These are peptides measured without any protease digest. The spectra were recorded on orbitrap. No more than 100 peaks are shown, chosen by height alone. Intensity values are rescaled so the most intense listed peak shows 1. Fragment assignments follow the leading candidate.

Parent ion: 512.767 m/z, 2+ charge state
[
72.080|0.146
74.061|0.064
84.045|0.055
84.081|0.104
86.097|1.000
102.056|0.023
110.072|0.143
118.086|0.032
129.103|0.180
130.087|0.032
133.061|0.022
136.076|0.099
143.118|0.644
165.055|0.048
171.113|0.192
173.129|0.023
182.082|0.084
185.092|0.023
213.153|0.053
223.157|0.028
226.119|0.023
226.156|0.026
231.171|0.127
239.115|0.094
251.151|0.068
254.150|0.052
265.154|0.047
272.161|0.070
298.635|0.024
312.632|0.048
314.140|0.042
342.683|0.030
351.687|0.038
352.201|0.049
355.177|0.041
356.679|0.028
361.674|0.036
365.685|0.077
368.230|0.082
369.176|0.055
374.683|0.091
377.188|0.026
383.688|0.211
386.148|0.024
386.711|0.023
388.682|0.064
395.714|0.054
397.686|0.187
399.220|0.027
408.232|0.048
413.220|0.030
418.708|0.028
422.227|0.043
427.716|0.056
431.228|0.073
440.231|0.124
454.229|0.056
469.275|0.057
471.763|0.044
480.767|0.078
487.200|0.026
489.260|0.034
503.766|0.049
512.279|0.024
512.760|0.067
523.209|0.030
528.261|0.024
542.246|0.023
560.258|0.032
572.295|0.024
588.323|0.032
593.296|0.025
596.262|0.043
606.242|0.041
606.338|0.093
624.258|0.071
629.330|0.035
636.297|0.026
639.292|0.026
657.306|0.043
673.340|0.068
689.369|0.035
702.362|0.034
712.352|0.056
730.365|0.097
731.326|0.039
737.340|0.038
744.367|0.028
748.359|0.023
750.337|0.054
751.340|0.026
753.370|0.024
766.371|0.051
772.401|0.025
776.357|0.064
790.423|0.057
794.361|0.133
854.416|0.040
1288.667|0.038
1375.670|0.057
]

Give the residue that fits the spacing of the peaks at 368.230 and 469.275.
Observed difference: 101.045. Matching residue: threonine (T). Residue mass: 101.048.

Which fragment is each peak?
| m/z | ion |
|---|---|
| 118.09 | y1 |
| 231.17 | y2 |
| 368.23 | y3 |
| 469.28 | y4 |
| 606.34 | y5 |
| 753.37 | y6 |
| 377.19 | y6^2 |
| 854.42 | y7 |
| 427.72 | y7^2 |
| 171.11 | b2 |
| 272.16 | b3 |
| 657.31 | b6 |
| 794.36 | b7 |
| 397.69 | b7^2 |
| 454.23 | b8^2 |
| 588.32 | y5-18 |
| 790.42 | y7-64 |
| 395.71 | y7-64^2 |
| 418.71 | y7-18^2 |
| 254.15 | b3-18 |
| 639.29 | b6-18 |
| 730.37 | b7-64 |
| 776.36 | b7-18 |
| 388.68 | b7-18^2 |
| 143.12 | a2 |
| 766.37 | a7 |
| 480.77 | precursor-64^2 |
| 503.77 | precursor-18^2 |
| 223.16 | HI-28 internal |
| 239.12 | HT internal |
| 251.15 | HI internal |
| 352.20 | THI internal |
| 386.15 | TM[Oxidation]H internal |
| 487.20 | TM[Oxidation]HT internal |
| 489.26 | HTHI internal |
| 523.21 | M[Oxidation]HTH internal |
| 72.08 | Imm-V |
| 74.06 | Imm-T |
| 86.10 | Imm-L/I |
| 110.07 | Imm-H |

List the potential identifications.
#1 GLTM[Oxidation]HTHIV [0.99]

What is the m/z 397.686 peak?
The ion b7^2 gives the peak at m/z 397.686; it corresponds to the first 7 residues (GLTMHTH), charge 2+.

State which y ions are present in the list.
y1, y2, y3, y4, y5, y6 and y7.

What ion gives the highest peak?
The peak at m/z 86.097 comes from Imm-L/I, that is, the immonium ion of leucine or isoleucine.